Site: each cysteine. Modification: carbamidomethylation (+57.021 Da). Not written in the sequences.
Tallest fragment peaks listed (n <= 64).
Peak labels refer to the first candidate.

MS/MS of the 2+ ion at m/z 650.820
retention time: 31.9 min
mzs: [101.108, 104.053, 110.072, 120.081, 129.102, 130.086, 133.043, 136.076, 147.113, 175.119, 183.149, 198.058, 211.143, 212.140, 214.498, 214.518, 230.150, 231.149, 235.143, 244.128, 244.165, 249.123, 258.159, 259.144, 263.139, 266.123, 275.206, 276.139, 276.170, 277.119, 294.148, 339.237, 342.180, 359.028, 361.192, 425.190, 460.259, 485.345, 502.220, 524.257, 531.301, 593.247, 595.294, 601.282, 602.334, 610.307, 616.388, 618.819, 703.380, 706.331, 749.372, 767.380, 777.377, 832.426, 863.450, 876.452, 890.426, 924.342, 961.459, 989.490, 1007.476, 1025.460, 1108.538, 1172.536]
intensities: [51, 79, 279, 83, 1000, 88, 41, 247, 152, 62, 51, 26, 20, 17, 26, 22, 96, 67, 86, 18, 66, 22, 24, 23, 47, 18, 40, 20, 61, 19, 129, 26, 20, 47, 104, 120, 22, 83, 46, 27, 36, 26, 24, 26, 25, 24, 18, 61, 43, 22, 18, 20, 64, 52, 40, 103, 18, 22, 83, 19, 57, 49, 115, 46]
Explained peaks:
147.113: y(1)
294.148: y(2)
425.190: y(3)
524.257: y(4)
595.294: y(5)
767.380: y(7)
1025.460: y(9)
1172.536: y(10)
276.170: b(2)
777.377: b(7)
876.452: b(8)
1007.476: b(9)
129.102: y(1)-H2O
130.086: y(1)-NH3
230.150: y(2)-CH4SO
276.139: y(2)-H2O
277.119: y(2)-NH3
361.192: y(3)-CH4SO
460.259: y(4)-CH4SO
602.334: y(6)-CH4SO
703.380: y(7)-CH4SO
749.372: y(7)-H2O
832.426: y(8)-CH4SO
1108.538: y(10)-CH4SO
258.159: b(2)-H2O
259.144: b(2)-NH3
101.108: a(1)
618.819: p-CH4SO++
244.128: internal TAA
104.053: immonium M
120.081: immonium F
Sequences that fit:
1) KFEETAAVMM(+15.99)K (prob. 0.99)
Chemical formula: C56H93N13O18S2 | Theoretical neutral mass: 1299.6203 Da | Explained intensity: 62% | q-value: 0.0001 | Observed mass: 1299.625 Da

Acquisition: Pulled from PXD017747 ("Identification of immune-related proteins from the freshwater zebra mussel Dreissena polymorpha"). Species of origin: Dreissena polymorpha. Digestion protease: trypsin. MS instrument: Q Exactive HF.